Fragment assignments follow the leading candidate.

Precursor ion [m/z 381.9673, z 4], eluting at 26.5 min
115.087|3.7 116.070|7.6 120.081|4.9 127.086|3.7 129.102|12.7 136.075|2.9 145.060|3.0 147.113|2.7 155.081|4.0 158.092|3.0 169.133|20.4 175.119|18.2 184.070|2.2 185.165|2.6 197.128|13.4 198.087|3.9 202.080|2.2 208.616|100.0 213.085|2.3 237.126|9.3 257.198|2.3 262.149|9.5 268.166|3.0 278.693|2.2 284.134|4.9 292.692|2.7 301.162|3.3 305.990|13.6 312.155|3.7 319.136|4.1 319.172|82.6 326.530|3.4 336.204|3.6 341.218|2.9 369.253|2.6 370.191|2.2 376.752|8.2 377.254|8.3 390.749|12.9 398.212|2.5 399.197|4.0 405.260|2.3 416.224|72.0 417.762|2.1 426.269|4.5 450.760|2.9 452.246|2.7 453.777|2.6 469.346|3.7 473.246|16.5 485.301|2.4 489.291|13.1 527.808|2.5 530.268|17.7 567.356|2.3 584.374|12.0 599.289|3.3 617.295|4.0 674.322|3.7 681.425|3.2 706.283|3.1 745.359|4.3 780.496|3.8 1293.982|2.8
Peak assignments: y1 (175.12), y2 (262.15), y3 (319.17), y4 (416.22), y4++ (208.62), y5 (473.25), y5++ (237.13), y6 (530.27), y7 (617.30), y8 (674.32), y9 (745.36), b2 (257.20), b2++ (129.10), b4 (469.35), b5 (584.37), b5++ (292.69), b6 (681.43), b6++ (341.22), b7 (780.50), b7++ (390.75), b8++ (426.27), y1-NH3 (158.09), y3-H2O (301.16), y4-H2O (398.21), y4-NH3 (399.20), y7-H2O (599.29), b5-NH3 (567.36), b8-NH3++ (417.76), b10-H2O++ (489.29), int(GP-CO) (127.09), int(GS) (145.06), int(GP) (155.08), int(PV-CO) (169.13), int(GSG-H2O) (184.07), int(PV) (197.13), int(GSG) (202.08), int(DP) (213.09), int(PVA) (268.17), int(VDP) (312.16)
Assignment: KKLVDPVAGSGGPGSR
Confidence: near certain, 99%
Calculated mass: 1523.8420 Da | Precursor mass error: -1.2 ppm | Intensity explained: 83% | Bonds covered: 13 of 15 | Protein: CD2 antigen cytoplasmic tail-binding protein 2 (CD2BP2, O95400) | Order not fixed by the main ion series: L3-V4

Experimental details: Origin (species): Homo sapiens. Proteolytic enzyme: trypsin. Spectra were acquired by HCD fragmentation.